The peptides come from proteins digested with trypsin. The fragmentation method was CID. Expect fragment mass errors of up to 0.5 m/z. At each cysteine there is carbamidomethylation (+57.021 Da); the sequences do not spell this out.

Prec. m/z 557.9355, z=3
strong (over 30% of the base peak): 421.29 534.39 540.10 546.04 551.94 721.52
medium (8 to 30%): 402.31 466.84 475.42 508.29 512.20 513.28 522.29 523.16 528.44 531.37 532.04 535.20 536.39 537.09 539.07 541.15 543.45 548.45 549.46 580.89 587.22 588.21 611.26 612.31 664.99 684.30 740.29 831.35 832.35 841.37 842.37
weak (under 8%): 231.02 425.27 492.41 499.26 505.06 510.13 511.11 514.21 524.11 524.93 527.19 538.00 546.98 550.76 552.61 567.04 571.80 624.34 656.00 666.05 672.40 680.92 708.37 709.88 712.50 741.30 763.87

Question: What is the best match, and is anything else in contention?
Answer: DDIKDPFTEVSMFK
Confidence: 99%

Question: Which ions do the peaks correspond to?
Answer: 551.94 (precursor-H2O³⁺), 534.39 (y9-H2O²⁺), 721.52 (y12²⁺), 421.29 (y7²⁺), 522.29 (b9-H2O²⁺), 587.22 (b5), 512.20 (y4), 664.99 (y11²⁺), 831.35 (b7), 466.84 (b8²⁺), 580.89 (b10²⁺), 611.26 (y5), 841.37 (y7), 531.37 (b9²⁺), 740.29 (y6), 588.21 (b5 isotope), 684.30 (b6), 832.35 (b7 isotope), 543.45 (y9²⁺), 741.30 (y6 isotope), 425.27 (y3), 624.34 (b11²⁺), 231.02 (b2)

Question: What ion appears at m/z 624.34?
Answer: m/z 624.34 is assigned as b11²⁺, that is, the first 11 residues (DDIKDPFTEVS), charge 2+.

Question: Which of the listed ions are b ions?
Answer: b2, b5, b6, b7, b8, b9, b10 and b11.

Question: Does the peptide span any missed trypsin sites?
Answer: Missed sites: 1, after K4.